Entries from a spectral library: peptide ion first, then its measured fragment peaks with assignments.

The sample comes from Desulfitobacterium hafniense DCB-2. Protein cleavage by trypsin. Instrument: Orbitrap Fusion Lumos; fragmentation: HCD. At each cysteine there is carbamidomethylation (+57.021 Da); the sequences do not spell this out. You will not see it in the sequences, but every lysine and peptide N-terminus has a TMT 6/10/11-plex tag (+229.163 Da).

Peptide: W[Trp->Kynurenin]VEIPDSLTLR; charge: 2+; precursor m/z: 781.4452
103.039	126	?
110.072	137	?
120.081	295	?
136.076	196	?
175.119	420	y(1)
178.249	414	?
178.255	709	?
186.088	124	?
213.088	200	?
230.171	999	cleaved tag
247.198	349	?
333.124	210	?
343.256	166	?
359.214	115	?
376.278	484	?
414.293	136	?
420.246	417	b(1)
470.313	119	?
473.331	378	?
489.362	296	?
519.315	145	b(2)
527.376	151	?
569.381	393	?
589.369	537	y(5)
604.389	119	?
641.465	121	?
648.359	516	b(3)
682.466	203	?
761.442	364	b(4)
801.450	163	y(7)
804.449	153	?
914.535	155	y(8)
944.528	166	?
1031.560	209	?
1060.555	115	b(7)
1142.647	183	y(10)
1315.691	156	?
1403.754	127	?
1404.760	214	?
1406.772	218	?
P(correct): 0.90

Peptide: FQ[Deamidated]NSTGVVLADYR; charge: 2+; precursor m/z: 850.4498
136.076	94	imm Y
158.093	62	y(1)-NH3
175.119	193	y(1)
178.249	25	?
178.256	31	?
188.160	35	?
206.093	54	?
230.171	272	cleaved tag
251.103	37	?
300.156	25	int(LAD)
321.157	114	y(2)-NH3
338.183	999	y(2)
349.245	65	a(1)
377.240	95	b(1)
386.696	28	?
424.213	25	?
478.288	52	a(2)
506.283	107	b(2)
620.326	79	b(3)
679.363	39	a(4)
707.358	64	b(4)
736.400	25	y(6)
780.411	28	a(5)
808.405	60	b(5)
847.418	28	b(6)-H2O
865.428	282	b(6)
892.490	46	y(8)
936.501	98	a(7)
964.496	257	b(7)
993.538	31	y(9)
1063.564	151	b(8)
1080.570	43	y(10)
1176.647	44	b(9)
1194.613	74	y(11)
1323.655	51	y(12)
1362.711	92	b(11)
1470.722	32	?
1541.760	107	?
1542.759	115	?
1545.767	42	?
P(correct): 0.99

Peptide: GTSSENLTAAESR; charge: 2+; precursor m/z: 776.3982
158.093	201	y(1)-NH3
175.120	407	y(1)
178.253	107	?
230.171	391	cleaved tag
245.125	217	y(2)-NH3
262.152	954	y(2)
287.193	182	b(1)
360.246	141	a(2)
388.241	156	b(2)
475.273	165	b(3)
492.748	107	?
501.261	192	?
510.266	110	?
533.270	129	y(5)
562.306	199	b(4)
634.318	150	y(6)
663.354	156	a(5)
691.349	452	b(5)
747.402	119	y(7)
754.384	173	?
767.392	326	precursor-H2O++
805.392	999	b(6)
861.445	288	y(8)
890.481	204	a(7)
918.476	388	b(7)
990.488	120	y(9)
1001.514	148	b(8)-H2O
1019.524	325	b(8)
1077.520	207	y(10)
1090.561	254	b(9)
1161.599	232	b(10)
1164.553	247	y(11)
1265.600	191	y(12)
1290.641	231	b(11)
1322.621	298	?
1376.638	171	?
1379.649	144	?
1393.658	732	?
1394.658	838	?
1396.669	694	?
P(correct): 0.99

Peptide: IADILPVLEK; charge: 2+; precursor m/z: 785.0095
176.160	35	?
178.253	193	?
186.154	47	?
188.160	52	?
197.129	75	int(PV)
230.171	815	cleaved tag
230.178	52	?
300.156	54	int(ADI)
310.214	54	int(LPV)
315.261	225	a(1)
343.256	232	b(1)
376.278	325	y(1)
414.293	105	b(2)
457.336	47	?
505.321	172	y(2)
529.321	999	b(3)
614.411	48	a(4)
618.405	173	y(3)
642.406	420	b(4)
717.475	46	y(4)
727.495	48	a(5)
728.499	60	?
755.490	303	b(5)
814.527	519	y(5)
815.530	542	y(5) M+1
853.546	38	?
927.612	98	y(6)
928.614	160	?
951.610	60	b(7)
1040.696	55	y(7)
1041.699	129	?
1065.694	41	?
1156.726	47	?
1194.744	35	?
1227.761	148	?
1340.844	32	?
1411.885	120	?
1412.882	151	?
1414.894	54	?
1415.888	86	?
P(correct): 0.99

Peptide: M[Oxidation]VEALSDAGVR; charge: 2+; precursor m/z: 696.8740
158.093	92	y(1)-NH3
175.120	275	y(1)
178.254	48	?
188.160	43	?
230.171	273	cleaved tag
257.162	67	y(2)-NH3
285.213	91	?
313.209	137	?
314.183	67	y(3)-NH3
358.267	323	?
377.207	46	b(1)
384.282	52	?
385.221	67	y(4)-NH3
402.247	911	y(4)
412.278	75	b(2)-CH4SO
541.321	191	b(3)-CH4SO
612.358	214	b(4)-CH4SO
621.856	71	?
643.852	65	?
655.869	43	?
664.875	999	precursor-CH4SO++
676.357	60	b(4)
689.362	44	?
717.391	46	y(7)
725.442	127	b(5)-CH4SO
729.355	42	?
788.428	152	y(8)
812.474	58	b(6)-CH4SO
842.439	233	?
917.471	127	y(9)
927.501	391	b(7)-CH4SO
998.537	74	y(10)-H2O
1016.540	182	y(10)
1055.560	165	b(9)-CH4SO
1099.577	140	?
1153.591	61	?
1170.614	265	?
1171.614	351	?
1173.624	153	?
1174.622	158	?
P(correct): 0.99